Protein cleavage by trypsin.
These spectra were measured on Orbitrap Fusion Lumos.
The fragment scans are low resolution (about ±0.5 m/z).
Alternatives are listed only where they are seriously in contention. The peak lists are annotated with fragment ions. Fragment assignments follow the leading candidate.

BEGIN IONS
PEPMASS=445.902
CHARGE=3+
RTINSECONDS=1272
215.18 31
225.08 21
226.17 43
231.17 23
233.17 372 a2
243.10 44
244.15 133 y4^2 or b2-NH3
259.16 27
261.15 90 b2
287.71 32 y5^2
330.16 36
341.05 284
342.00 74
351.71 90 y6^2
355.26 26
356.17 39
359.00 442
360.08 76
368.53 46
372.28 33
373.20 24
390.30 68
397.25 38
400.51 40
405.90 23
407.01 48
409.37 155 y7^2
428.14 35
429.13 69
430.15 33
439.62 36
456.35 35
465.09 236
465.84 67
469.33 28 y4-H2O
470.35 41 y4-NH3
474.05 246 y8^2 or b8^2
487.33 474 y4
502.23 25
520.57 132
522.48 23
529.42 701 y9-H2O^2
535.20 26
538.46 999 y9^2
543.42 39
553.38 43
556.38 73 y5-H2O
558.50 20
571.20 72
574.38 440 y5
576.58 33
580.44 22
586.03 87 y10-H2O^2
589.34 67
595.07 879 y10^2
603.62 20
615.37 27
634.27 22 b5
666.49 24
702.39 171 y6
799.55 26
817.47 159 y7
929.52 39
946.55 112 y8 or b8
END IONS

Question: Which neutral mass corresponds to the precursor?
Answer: Subtract 1.00728 from the m/z and multiply the result by 3: 1334.684 Da.

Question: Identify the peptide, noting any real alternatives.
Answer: FLEEDKSPSRK (confidence 99%)

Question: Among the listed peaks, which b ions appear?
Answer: b2 and b5.